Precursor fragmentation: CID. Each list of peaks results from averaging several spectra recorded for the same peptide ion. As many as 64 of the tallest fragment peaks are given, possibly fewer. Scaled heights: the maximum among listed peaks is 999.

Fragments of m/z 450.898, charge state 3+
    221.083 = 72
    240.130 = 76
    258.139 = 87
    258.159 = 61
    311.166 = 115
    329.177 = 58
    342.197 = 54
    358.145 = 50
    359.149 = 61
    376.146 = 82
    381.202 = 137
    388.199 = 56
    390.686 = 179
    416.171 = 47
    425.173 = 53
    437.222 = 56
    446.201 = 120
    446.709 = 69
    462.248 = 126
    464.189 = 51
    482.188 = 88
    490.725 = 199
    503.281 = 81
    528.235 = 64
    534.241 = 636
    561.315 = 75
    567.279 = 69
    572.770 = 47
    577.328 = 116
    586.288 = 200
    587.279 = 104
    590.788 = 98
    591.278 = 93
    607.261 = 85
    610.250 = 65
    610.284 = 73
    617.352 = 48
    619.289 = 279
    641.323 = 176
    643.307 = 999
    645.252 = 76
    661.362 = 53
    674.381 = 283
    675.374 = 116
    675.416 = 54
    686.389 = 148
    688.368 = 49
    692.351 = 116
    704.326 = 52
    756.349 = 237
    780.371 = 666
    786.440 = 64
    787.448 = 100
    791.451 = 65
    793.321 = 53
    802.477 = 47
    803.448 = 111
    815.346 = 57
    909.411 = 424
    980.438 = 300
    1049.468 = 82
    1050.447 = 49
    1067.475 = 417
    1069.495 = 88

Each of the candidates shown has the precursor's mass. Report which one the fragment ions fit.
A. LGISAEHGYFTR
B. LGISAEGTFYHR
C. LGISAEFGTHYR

A
Matched b and y ions stand at 11 for A, 9 for B and 9 for C.

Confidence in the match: 99%
Interpreted peaks:
- 586.288: y(4)
- 643.307: y(5)
- 780.371: y(6)
- 390.686: y(6) 2+
- 909.411: y(7)
- 980.438: y(8)
- 490.725: y(8) 2+
- 1067.475: y(9)
- 534.241: y(9) 2+
- 590.788: y(10) 2+
- 619.289: y(11) 2+
- 258.159: y(2)-H2O
- 446.201: y(7)-H2O 2+
- 1049.468: y(9)-H2O
- 1050.447: y(9)-NH3
- 610.284: y(11)-H2O 2+
- 240.130: int GIS-H2O
- 258.139: int GIS
- 329.177: int GISA
- 358.145: int HGY
- 425.173: int SAEH
- 446.709: y(7)-H2O 2+ isotope